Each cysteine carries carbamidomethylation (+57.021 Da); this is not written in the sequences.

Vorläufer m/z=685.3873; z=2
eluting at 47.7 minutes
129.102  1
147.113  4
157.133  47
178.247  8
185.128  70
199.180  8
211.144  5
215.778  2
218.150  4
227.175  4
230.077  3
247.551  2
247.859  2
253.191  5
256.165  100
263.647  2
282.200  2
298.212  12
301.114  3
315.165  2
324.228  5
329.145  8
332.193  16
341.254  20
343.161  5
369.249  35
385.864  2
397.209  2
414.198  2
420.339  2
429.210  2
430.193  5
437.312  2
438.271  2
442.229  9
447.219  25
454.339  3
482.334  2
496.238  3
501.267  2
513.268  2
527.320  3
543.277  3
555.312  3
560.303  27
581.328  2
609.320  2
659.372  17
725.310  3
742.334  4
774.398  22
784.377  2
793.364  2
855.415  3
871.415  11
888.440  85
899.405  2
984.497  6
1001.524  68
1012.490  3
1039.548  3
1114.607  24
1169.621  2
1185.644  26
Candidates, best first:
1. ALALINDVIDNAK: very strong, 99%
Mods: none; Elemental formula: C60H104N16O20; Error: -0.9 ppm; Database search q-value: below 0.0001; Precursor neutral mass: 1368.760 Da; Order not shown by the fragments: A1-L2
What each peak is: 147.113 y1 +K, 218.150 y2 +A, 332.193 y3 +N, 447.219 y4 +D, 560.303 y5 +I, 659.372 y6 +V, 774.398 y7 +D, 888.440 y8 +N, 1001.524 y9 +I, 501.267 y9 2+, 1114.607 y10 +L, 1185.644 y11 +A, 185.128 b2 +AL, 256.165 b3 +A, 369.249 b4 +L, 482.334 b5 +I, 129.102 y1-H2O, 315.165 y3-NH3, 429.210 y4-H2O, 430.193 y4-NH3, 543.277 y5-NH3, 871.415 y8-NH3, 984.497 y9-NH3, 157.133 a2, 341.254 a4, 454.339 a5, 199.180 internal LI-CO, 227.175 internal LI, 230.077 internal ND, 298.212 internal LAL, 301.114 internal DNA, 329.145 internal NDV, 343.161 internal IND, 414.198 internal IDNA, 442.229 internal INDV

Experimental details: The material is from Prevotella intermedia ATCC 25611 = DSM 20706. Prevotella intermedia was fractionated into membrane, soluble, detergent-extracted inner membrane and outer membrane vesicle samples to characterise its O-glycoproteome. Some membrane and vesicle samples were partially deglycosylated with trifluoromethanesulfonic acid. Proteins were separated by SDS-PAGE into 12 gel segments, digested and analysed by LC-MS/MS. The sample: strain: ATCC 25611. For digestion, trypsin was used. Acquisition was done on Orbitrap Fusion Lumos.